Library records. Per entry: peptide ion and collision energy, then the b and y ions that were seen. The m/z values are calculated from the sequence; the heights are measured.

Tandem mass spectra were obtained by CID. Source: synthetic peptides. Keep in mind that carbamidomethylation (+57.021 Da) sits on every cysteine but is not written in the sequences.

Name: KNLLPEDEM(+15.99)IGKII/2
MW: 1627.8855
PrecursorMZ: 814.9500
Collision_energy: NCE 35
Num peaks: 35
243.145 3 b2
245.186 1 y2
356.229 7 b3
373.281 1 y3
410.236 1 y7++
430.302 4 y4
469.313 42 b4
470.243 13 b8++
532.271 1 y9++
543.386 2 y5
543.760 2 b9++
566.366 1 b5
580.797 2 y10++
600.302 1 b10++
628.813 2 b11++
637.339 2 y11++
690.422 4 y6
692.861 15 b12++
693.881 4 y12++
695.409 6 b6
749.403 100 b13++
810.436 1 b7
819.464 8 y7
934.491 5 y8
939.478 4 b8
1063.534 1 y9
1086.514 5 b9
1160.587 80 y10
1199.598 13 b10
1256.619 10 b11
1273.671 8 y11
1384.714 4 b12
1386.755 5 y12
1497.798 1 b13
1500.798 4 y13

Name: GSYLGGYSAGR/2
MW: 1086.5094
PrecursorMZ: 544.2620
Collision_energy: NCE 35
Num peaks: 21
175.119 1 y1
232.140 5 y2
277.140 1 y5++
303.178 7 y3
308.124 20 b3
334.162 1 y7++
390.210 20 y4
421.208 30 b4
472.235 19 y9++
478.230 14 b5
515.751 1 y10++
535.251 25 b6
553.273 10 y5
610.294 32 y6
667.316 100 y7
698.314 10 b7
780.400 19 y8
785.346 5 b8
856.384 4 b9
913.405 1 b10
943.463 1 y9

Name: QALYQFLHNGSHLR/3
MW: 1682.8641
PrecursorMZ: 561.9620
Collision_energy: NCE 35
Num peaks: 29
175.119 12 y1
200.103 4 b2
213.135 5 y3++
285.161 3 y5++
288.203 11 y2
313.187 7 b3
342.183 6 y6++
410.712 39 y7++
425.262 9 y3
467.254 26 y8++
476.250 16 b4
501.264 9 b8++
540.789 92 y9++
558.285 1 b9++
569.315 14 y5
604.818 100 y10++
630.312 2 b11++
683.358 23 y6
686.349 100 y11++
698.841 11 b12++
742.891 62 y12++
751.377 2 b6
755.383 7 b13++
778.410 11 y13++
820.417 54 y7
864.461 2 b7
933.501 1 y8
1001.520 1 b8
1080.570 1 y9